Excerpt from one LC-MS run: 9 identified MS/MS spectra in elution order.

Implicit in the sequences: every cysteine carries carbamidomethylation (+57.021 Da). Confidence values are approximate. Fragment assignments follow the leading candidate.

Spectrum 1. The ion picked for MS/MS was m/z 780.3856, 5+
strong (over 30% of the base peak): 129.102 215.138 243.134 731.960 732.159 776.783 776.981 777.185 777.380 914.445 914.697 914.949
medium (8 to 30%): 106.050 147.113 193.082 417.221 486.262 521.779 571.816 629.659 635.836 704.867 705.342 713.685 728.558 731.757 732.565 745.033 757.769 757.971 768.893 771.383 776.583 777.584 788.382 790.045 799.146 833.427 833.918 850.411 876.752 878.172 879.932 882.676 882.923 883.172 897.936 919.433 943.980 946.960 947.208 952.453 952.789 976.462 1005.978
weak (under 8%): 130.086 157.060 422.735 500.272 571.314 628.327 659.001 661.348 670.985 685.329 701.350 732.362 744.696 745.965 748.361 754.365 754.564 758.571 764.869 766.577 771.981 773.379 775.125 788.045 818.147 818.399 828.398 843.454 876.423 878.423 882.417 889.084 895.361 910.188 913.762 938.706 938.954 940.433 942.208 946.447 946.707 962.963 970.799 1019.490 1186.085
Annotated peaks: y1 +K = 147.113; y6 = 705.342; y7 +K = 833.427; y7 2+ = 417.221; y12 2+ = 661.348; y13 2+ +S = 704.867; y14 2+ +Q = 768.893; y16 2+ +EE = 897.936; y18 2+ +SE = 1005.978; y18 3+ = 670.985; y19 3+ +K = 713.685; y21 3+ +ND = 790.045; y23 3+ +MK = 876.423; y24 3+ +E = 919.433; y25 3+ +V = 952.453; y32 5+ = 731.757; b2 +IE = 243.134; b4 +KE = 500.272; b5 +Q = 628.327; b7 +SK = 843.454; b8 2+ +Q = 486.262; b9 2+ +A = 521.779; b10 2+ +V = 571.314; b11 2+ +E = 635.836; b12 2+ +M = 701.350; b15 2+ +KND = 879.932; b16 2+ +K = 943.980; b16 3+ = 629.659; b19 3+ +SEE = 744.696; b25 3+ = 946.447; y1-H2O = 129.102; y1-NH3 = 130.086; a2 = 215.138; parent-H2O 5+ = 776.583; parent-NH3 5+ = 776.783; b10 2+ 13C = 571.816; y32 5+ 13C = 731.960; y32 5+ 13C2 = 732.159; y32 5+ 13C3 = 732.362; b19 3+ 13C = 745.033; parent-NH3 5+ 13C = 776.981; parent-NH3 5+ 13C2 = 777.185; parent-NH3 5+ 13C3 = 777.380; y23 3+ 13C = 876.752; y25 3+ 13C = 952.789
Best candidate: IEKEQSKQAVEMKNDKSEEEQSSSSVKKDETNVK via the M+1 peak, probability 90%
Modified residues: none
Calculated mass: 3895.8957 Da
Share of listed intensity explained: 59%
Bond coverage: 21 of 33

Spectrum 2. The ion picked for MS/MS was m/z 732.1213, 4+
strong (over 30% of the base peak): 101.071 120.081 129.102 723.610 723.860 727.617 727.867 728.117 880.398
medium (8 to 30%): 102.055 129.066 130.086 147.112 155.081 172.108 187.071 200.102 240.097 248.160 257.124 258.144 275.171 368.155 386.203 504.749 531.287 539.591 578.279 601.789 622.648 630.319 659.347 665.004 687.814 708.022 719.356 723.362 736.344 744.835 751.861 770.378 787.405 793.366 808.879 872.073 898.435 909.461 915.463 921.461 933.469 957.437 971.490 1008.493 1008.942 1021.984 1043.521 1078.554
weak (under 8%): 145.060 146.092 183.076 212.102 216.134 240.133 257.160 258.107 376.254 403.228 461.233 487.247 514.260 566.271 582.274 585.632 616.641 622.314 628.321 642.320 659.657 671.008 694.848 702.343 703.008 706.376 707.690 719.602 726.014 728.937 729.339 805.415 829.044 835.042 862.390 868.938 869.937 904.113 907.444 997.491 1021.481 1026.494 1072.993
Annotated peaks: y1 +K = 147.112; y2 +Q = 275.171; y3 +Q = 403.228; y4 +Q = 531.287; y5 +Q = 659.347; y6 +Q = 787.405; y7 +Q = 915.463; y8 +Q = 1043.521; y14 2+ = 907.444; y15 2+ +K = 971.490; y22 3+ = 909.461; b2 +QA = 200.102; b3 +G = 257.124; b15 3+ = 585.632; b16 3+ +Q = 628.321; b17 3+ +Q = 671.008; y1-H2O = 129.102; y1-NH3 = 130.086; y2-H2O = 257.160; y2-NH3 = 258.144; y3-NH3 = 386.203; y4-NH3 = 514.260; y5-NH3 = 642.320; y6-NH3 = 770.378; y7-NH3 = 898.435; y8-NH3 = 1026.494; b2-NH3 = 183.076; b3-NH3 = 240.097; b4-H2O = 368.155; b15-H2O 2+ = 868.938; b16-NH3 2+ = 933.469; b17-NH3 2+ = 997.491; a1 = 101.071; a2 = 172.108; parent-H2O 4+ = 727.617; parent-NH3 4+ = 727.867; internal AGE = 258.107; imm E = 102.055; parent-NH3 4+ 13C = 728.117
Best candidate: QAGEEEKVLKEKEQQQQQQQQQQK, probability 99%
Modified residues: none
Calculated mass: 2924.4588 Da
Mass error: -0.9 ppm
Share of listed intensity explained: 47%
Bond coverage: 13 of 23

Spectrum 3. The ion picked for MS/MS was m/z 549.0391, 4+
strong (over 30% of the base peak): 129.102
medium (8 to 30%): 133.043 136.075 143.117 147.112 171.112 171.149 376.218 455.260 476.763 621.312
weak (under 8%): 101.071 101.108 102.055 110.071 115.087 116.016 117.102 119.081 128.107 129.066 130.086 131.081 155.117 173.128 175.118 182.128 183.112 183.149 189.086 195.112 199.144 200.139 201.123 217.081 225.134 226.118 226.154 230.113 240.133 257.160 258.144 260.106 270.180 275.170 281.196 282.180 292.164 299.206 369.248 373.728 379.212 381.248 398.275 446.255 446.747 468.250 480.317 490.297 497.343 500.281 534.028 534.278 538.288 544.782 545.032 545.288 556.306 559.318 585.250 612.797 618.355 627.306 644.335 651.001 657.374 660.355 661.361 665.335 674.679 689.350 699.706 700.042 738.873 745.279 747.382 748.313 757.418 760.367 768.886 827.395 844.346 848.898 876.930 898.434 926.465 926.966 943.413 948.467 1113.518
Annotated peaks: y1 +K = 147.112; y2 +Q = 275.170; y3 +T = 376.218; y5 +Q(deam)R = 661.361; y7 2+ +YK = 476.763; y8 2+ +D = 534.278; y12 2+ = 768.886; y13 2+ +C = 848.898; y14 2+ +V = 898.434; y16 3+ +VV = 665.335; b2 +KA = 200.139; b3 +V = 299.206; b4 +V = 398.275; b5 +V = 497.343; b6 +C = 657.374; b11 2+ = 621.312; y1-H2O = 129.102; y1-NH3 = 130.086; y2-H2O = 257.160; y2-NH3 = 258.144; y5-NH3 = 644.335; y7-NH3 2+ = 468.250; y12-NH3 2+ = 760.367; b2-H2O = 182.128; b2-NH3 = 183.112; b3-H2O = 281.196; b3-NH3 = 282.180; b4-NH3 = 381.248; b5-NH3 = 480.317; b11-NH3 2+ = 612.797; a1 = 101.108; parent-NH3 4+ = 544.782; internal AVV = 270.180; internal AVVV = 369.248; internal PKDED = 585.250; internal PKDEDY = 748.313; imm Q = 101.071; imm E = 102.055; imm C(cam) = 133.043; imm Y = 136.075; parent-NH3 4+ 13C = 545.032; parent-NH3 4+ 13C2 = 545.288
Best candidate: KAVVVCPKDEDYKQ(deam)RTQK, probability 90% / KAVVVCPKDEDYKQRTQ(deam)K, probability 5%
Modified residues: deamidation on Q14
Calculated mass: 2192.1260 Da
Mass error: +0.6 ppm
Share of listed intensity explained: 60%
Bond coverage: 11 of 17

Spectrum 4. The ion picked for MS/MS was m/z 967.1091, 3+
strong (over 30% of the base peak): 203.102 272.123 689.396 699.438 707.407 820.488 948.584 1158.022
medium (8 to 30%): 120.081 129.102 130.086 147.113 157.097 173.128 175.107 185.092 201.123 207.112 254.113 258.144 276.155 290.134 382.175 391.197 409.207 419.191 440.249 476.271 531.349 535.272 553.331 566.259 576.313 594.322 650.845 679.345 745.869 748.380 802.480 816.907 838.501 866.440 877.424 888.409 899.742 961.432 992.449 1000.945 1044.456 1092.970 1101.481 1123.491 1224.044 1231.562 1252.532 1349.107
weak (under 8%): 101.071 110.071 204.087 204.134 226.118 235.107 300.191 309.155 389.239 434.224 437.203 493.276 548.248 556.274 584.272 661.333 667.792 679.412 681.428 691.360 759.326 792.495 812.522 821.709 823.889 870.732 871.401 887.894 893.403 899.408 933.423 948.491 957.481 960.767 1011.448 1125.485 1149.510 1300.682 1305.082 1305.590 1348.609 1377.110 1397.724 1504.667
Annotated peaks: y1 +K = 147.113; y2 +E = 276.155; y3 +L = 389.239; y4 +S = 476.271; y6 +SQ = 691.360; y7 +G = 748.380; y8 +E = 877.424; y9 +D = 992.449; y10 +M = 1123.491; y11 +E = 1252.532; y13 2+ +HQ = 759.326; y15 2+ +KE = 887.894; y17 2+ +PE = 1000.945; y18 2+ +S = 1044.456; y19 2+ +N = 1101.481; y20 2+ +L = 1158.022; y21 2+ +F = 1231.562; y22 2+ +F = 1305.082; y23 2+ +S = 1348.609; y23 3+ = 899.408; b2 +TT = 203.102; b3 +S = 290.134; b4 +F = 437.203; b5 +F = 584.272; b14 2+ = 823.889; b15 2+ +E = 888.409; b17 2+ +MD = 1011.448; y1-H2O = 129.102; y1-NH3 = 130.086; y2-H2O = 258.144; y19-NH3 2+ = 1092.970; y20-NH3 2+ = 1149.510; b2-H2O = 185.092; b3-H2O = 272.123; b4-H2O = 419.191; b5-H2O = 566.259; b6-H2O = 679.345; a2 = 175.107; a4 = 409.207; a5 = 556.274; parent-H2O 3+ = 960.767; internal SL-CO = 173.128; internal SL = 201.123; internal SF-CO = 207.112; internal SF = 235.107; internal SFF = 382.175; imm Q = 101.071; imm H = 110.071; imm F = 120.081; y23 3+ 13C = 899.742; y22 2+ 13C = 1305.590; y23 2+ 13C = 1349.107
Best candidate: TTSFFLNSPEKEHQEMDEGSQSLEK via the M+1 peak, probability 90%
Modified residues: none
Calculated mass: 2897.3025 Da
Share of listed intensity explained: 56%
Bond coverage: 19 of 24

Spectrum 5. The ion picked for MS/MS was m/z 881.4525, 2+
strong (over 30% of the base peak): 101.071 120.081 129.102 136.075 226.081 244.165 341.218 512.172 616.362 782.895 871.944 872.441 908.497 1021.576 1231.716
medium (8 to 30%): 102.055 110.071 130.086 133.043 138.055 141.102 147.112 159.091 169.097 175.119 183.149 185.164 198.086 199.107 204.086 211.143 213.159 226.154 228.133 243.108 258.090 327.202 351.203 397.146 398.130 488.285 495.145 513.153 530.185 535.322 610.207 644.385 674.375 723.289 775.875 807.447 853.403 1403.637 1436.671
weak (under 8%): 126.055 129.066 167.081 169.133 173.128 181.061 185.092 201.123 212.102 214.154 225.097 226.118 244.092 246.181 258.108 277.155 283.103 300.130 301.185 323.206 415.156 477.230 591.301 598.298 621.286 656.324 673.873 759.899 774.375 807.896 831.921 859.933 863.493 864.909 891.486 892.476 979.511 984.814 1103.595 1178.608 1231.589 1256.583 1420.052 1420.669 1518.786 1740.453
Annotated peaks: y1 +K = 147.112; y2 +P = 244.165; y3 +P = 341.218; y4 +F = 488.285; y5 +R = 644.385; y6 +Y = 807.447; y7 +T = 908.497; y8 +L = 1021.576; y10 +PL = 1231.716; y10 2+ = 616.362; y11 2+ +D = 673.873; y13 +GD = 1518.786; y13 2+ = 759.899; b2 +QN = 243.108; b3 +G = 300.130; b4 +D = 415.156; b5 +D = 530.185; b8 +PLL = 853.403; b12 = 1420.669; b14 2+ +PP = 807.896; y1-H2O = 129.102; y1-NH3 = 130.086; y2-H2O = 226.154; y3-H2O = 323.206; b2-H2O = 225.097; b2-NH3 = 226.081; b3-NH3 = 283.103; b4-H2O = 397.146; b4-NH3 = 398.130; b5-H2O = 512.172; b5-NH3 = 513.153; b6-NH3 = 610.207; b7-NH3 = 723.289; b11-NH3 = 1256.583; a1 = 101.071; parent-H2O 2+ = 871.944; parent-NH3 2+ = 872.441; internal PL-CO = 183.149; internal PL = 211.143; imm F = 120.081; imm Y = 136.075; y11 2+ 13C = 674.375
Best candidate: QNGDDPLLTYRFPPK via the M+1 peak, probability 90%
Modified residues: none
Calculated mass: 1759.8893 Da
Share of listed intensity explained: 68%
Bond coverage: 12 of 14

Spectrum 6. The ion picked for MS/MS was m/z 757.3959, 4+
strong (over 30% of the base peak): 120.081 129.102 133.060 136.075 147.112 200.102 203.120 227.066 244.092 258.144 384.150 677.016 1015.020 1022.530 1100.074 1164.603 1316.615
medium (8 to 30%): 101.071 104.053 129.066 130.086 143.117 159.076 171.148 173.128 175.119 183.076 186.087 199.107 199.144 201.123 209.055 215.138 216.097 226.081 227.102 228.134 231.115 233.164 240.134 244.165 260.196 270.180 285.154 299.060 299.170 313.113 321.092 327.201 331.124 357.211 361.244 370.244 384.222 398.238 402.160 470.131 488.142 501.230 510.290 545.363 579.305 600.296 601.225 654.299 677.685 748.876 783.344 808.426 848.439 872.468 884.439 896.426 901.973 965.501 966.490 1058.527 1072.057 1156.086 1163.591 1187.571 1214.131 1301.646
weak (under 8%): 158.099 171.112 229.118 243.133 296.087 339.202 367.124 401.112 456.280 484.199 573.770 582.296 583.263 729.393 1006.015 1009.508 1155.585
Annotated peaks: y1 +K = 147.112; y2 +L = 260.196; y3 +T = 361.244; y5 +LA = 545.363; y10 = 1163.591; y10 2+ = 582.296; y16 2+ = 901.973; y17 2+ +E = 966.490; y18 2+ +P = 1015.020; y18 3+ = 677.016; y20 2+ +GL = 1100.074; b2 +DQ = 244.092; b3 +S = 331.124; b4 +A = 402.160; b5 +V = 501.230; b6 +V = 600.296; b9 +VQG = 884.439; y1-H2O = 129.102; y1-NH3 = 130.086; y18-H2O 2+ = 1006.015; y21-NH3 2+ = 1155.585; b2-H2O = 226.081; b2-NH3 = 227.066; b3-H2O = 313.113; b4-H2O = 384.150; b5-NH3 = 484.199; a2 = 216.097; internal GVA = 228.134; internal SAV-H2O = 240.134; internal SAV = 258.144; internal AVV = 270.180; internal VQG = 285.154; internal QGL = 299.170; internal VVQ = 327.201; internal SAVV = 357.211; internal VVQG = 384.222; internal VQGL = 398.238; imm Q = 101.071; imm F = 120.081; imm Y = 136.075; y21-NH3 2+ 13C = 1156.086; y10 13C = 1164.603
Best candidate: DQSAVVVQGLPEGVAFKHPENYDLATLK via the M+1 peak, probability 90%
Modified residues: none
Calculated mass: 3024.5557 Da
Share of listed intensity explained: 53%
Bond coverage: 15 of 27

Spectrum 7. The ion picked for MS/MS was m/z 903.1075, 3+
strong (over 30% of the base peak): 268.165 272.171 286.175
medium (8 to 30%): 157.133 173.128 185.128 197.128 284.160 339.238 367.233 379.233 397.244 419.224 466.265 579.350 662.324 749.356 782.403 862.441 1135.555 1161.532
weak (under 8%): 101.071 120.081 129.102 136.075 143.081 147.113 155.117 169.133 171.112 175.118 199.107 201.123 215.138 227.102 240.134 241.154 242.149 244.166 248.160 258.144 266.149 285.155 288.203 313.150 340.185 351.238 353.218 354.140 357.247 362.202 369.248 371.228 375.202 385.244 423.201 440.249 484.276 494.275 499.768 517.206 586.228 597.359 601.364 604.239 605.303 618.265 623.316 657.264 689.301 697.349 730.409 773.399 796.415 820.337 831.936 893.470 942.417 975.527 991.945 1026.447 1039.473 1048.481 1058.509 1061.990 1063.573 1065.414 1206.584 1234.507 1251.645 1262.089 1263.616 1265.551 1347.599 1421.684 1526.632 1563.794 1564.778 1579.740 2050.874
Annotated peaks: y1 +R = 175.118; y2 +P = 272.171; y5 +ACD = 618.265; y6 +A = 689.301; y7 +M = 820.337; y9 +NM = 1065.414; y17 2+ = 991.945; y18 2+ +L = 1048.481; y20 2+ +PE = 1161.532; b2 +AL = 185.128; b3 +T = 286.175; b4 +V = 385.244; y18-H2O 2+ = 1039.473; b3-H2O = 268.165; b4-H2O = 367.233; b10-H2O = 1063.573; a2 = 157.133; a4 = 357.247; internal AA = 143.081; internal VP-CO = 169.133; internal TV-CO = 173.128; internal VP = 197.128; internal PE-CO = 199.107; internal TV = 201.123; internal LT = 215.138; internal PE = 227.102; internal PEL = 340.185; internal QVF = 375.202; internal PELTQQ = 697.349; imm Q = 101.071; imm F = 120.081
Best candidate: ALTVPELTQQVFDAKNMMAACDPR via the M+1 peak, probability 90%
Modified residues: only the fixed ones
Calculated mass: 2705.2975 Da
Share of listed intensity explained: 52%
Bond coverage: 11 of 23

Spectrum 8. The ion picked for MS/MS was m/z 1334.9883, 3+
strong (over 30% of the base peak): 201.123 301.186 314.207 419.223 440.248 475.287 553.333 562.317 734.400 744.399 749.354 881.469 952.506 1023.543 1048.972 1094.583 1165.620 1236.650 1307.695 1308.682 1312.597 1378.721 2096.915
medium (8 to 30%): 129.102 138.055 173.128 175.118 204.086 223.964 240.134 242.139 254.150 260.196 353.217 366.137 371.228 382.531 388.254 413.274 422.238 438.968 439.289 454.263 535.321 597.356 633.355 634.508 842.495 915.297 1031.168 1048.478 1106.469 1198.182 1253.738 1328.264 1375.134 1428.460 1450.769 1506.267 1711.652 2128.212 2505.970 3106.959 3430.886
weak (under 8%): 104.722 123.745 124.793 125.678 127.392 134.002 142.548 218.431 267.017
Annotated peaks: y2 +LK = 260.196; y3 +Q = 388.254; y4 +S = 475.287; y5 +S = 562.317; y6 +A = 633.355; y7 +T = 734.400; y8 +F = 881.469; y9 +A = 952.506; y10 +A = 1023.543; y11 +A = 1094.583; y12 +A = 1165.620; y13 +A = 1236.650; y14 +A = 1307.695; y15 +A = 1378.721; b2 +TV = 201.123; b3 +L = 314.207; b4 +V = 413.274; b8 = 842.495; b25 2+ = 1312.597; y1-H2O = 129.102; y3-NH3 = 371.228; b6-H2O = 597.356; b27-NH3 2+ = 1375.134; a2 = 173.128
Best candidate: TVLVTTNLAPHGGDLTEDNMETENAAAAAAAAFTASSQLK via the M+1 peak, probability 90%
Modified residues: none
Calculated mass: 4000.9324 Da
Share of listed intensity explained: 57%
Bond coverage: 18 of 39

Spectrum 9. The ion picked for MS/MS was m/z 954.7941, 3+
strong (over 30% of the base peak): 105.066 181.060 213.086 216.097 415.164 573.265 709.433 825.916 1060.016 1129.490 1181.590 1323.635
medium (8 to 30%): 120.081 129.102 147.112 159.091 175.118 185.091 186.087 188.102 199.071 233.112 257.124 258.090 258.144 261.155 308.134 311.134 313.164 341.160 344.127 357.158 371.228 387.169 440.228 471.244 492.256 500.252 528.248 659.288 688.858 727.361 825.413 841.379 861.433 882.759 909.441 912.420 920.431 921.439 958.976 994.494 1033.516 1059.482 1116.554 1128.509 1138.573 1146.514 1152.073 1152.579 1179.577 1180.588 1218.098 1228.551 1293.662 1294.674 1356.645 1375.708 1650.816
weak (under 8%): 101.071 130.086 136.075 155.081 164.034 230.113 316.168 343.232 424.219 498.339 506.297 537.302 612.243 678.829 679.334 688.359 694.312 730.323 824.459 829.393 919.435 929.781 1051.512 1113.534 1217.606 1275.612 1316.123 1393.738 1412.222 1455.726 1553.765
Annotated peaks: y1 +R = 175.118; y4 +PLI = 498.339; y6 +PN = 709.433; y7 +D = 824.459; y9 +CE = 1113.534; y10 +D = 1228.551; y11 +K = 1356.645; y11 2+ = 678.829; y12 +V = 1455.726; y15 2+ +NTF = 909.441; y16 2+ +V = 958.976; y17 2+ +A = 994.494; y18 2+ +M = 1060.016; y19 2+ +I = 1116.554; y20 2+ +A = 1152.073; y21 2+ +M = 1217.606; y23 2+ +PD = 1323.635; y23 3+ = 882.759; b2 +SQ = 216.097; y18-NH3 2+ = 1051.512; b2-NH3 = 199.071; b6-H2O = 612.243; a2 = 188.102; internal MAI = 316.168; internal PDM = 344.127; internal PDMA = 415.164; internal PDMAI = 528.248; internal PDMAIM = 659.288; imm Q = 101.071; imm F = 120.081; y11 2+ 13C = 679.334; y20 2+ 13C = 1152.579; y21 2+ 13C = 1218.098
Best candidate: SQPDMAIMAVNTFVKDCEDPNPLIR via the M+1 peak, probability 90%
Modified residues: only the fixed ones
Calculated mass: 2860.3558 Da
Share of listed intensity explained: 40%
Bond coverage: 16 of 24

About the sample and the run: Taxonomy: Homo sapiens. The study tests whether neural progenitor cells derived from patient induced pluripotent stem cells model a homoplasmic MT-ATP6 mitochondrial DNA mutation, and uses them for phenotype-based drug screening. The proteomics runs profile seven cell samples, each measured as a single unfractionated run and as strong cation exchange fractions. Sample conditions: method: strong cation exchange fractionation; extract: strong cation exchange peptide fraction; fraction: SCX fraction 5. Protease: trypsin. Fragmentation type: HCD.